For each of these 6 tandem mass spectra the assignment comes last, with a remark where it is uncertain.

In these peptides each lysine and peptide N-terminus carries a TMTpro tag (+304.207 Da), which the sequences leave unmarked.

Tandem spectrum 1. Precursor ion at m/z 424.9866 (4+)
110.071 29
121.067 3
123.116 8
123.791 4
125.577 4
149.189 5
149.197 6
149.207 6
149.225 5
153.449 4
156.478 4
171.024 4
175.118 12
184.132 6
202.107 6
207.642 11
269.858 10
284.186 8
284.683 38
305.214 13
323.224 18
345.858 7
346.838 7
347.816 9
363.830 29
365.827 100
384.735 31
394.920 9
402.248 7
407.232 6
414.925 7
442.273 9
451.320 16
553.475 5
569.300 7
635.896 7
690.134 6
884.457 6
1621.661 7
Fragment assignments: none made
ID: not identified

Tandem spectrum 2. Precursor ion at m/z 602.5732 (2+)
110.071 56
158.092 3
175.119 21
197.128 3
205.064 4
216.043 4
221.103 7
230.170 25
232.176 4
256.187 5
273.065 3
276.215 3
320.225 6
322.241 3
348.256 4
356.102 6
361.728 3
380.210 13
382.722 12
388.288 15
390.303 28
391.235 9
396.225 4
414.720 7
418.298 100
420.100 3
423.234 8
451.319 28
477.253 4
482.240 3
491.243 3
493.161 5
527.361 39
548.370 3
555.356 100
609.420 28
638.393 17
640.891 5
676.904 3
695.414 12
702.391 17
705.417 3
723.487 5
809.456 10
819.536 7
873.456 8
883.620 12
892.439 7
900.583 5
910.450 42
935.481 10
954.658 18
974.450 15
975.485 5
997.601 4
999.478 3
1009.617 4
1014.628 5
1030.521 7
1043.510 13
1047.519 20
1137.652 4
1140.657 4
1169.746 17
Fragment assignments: none made
ID: not identified

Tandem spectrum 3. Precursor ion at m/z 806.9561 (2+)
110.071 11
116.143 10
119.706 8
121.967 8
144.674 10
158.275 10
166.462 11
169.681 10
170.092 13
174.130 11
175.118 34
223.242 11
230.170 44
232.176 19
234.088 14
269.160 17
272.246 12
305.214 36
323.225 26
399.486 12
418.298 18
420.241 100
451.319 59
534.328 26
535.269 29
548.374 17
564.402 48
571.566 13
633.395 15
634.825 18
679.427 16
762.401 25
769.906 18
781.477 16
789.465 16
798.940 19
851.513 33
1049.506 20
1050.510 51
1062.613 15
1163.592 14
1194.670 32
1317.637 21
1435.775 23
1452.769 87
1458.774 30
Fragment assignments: none made
ID: no confident match

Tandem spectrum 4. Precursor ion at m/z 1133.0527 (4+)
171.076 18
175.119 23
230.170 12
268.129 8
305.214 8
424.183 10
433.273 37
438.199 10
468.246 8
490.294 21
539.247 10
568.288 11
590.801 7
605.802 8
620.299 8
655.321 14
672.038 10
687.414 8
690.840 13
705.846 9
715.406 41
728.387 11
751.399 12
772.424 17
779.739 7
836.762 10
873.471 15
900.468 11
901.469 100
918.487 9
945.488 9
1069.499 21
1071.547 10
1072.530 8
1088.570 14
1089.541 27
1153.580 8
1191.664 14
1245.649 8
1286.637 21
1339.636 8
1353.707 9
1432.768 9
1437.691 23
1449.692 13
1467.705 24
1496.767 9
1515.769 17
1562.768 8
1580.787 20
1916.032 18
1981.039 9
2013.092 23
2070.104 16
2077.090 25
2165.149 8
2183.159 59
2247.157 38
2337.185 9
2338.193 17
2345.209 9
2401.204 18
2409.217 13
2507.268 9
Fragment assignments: none made
ID: unidentified

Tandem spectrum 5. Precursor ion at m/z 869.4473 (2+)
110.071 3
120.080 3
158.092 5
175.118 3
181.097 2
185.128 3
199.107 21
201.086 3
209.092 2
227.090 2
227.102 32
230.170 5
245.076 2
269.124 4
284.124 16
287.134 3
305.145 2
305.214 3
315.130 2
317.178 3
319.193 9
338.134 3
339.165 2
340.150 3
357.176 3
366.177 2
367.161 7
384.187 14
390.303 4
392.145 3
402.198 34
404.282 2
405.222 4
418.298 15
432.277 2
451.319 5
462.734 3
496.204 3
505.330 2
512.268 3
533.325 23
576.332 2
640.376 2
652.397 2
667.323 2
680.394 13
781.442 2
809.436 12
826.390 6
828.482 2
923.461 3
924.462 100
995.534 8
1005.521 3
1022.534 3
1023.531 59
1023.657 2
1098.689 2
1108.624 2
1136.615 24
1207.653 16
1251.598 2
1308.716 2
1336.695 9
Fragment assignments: none made
ID: unassigned

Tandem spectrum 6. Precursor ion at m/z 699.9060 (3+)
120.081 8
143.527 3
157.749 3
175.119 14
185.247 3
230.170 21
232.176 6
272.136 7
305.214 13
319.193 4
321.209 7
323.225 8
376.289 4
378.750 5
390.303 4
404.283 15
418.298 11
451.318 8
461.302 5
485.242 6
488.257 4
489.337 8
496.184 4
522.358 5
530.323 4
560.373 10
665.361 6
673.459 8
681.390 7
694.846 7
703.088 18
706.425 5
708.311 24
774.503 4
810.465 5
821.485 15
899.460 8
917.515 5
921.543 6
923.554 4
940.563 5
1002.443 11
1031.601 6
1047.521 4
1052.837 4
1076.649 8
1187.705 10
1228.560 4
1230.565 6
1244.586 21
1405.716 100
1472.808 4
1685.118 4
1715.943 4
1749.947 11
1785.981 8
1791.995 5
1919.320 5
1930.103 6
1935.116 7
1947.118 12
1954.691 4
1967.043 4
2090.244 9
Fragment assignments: none made
ID: no confident match

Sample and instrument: Sample organism: Mus musculus. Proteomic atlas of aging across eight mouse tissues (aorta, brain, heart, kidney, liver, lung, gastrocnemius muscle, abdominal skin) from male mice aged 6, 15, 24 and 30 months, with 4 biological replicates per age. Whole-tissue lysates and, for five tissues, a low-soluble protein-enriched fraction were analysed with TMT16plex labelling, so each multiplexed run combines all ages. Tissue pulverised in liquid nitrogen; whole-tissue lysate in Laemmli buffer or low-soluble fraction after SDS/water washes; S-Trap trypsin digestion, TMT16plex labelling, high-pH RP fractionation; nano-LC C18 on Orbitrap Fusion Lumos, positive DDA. Proteins were cut into peptides with trypsin. The mass spectrometer used for acquisition was Orbitrap Fusion Lumos.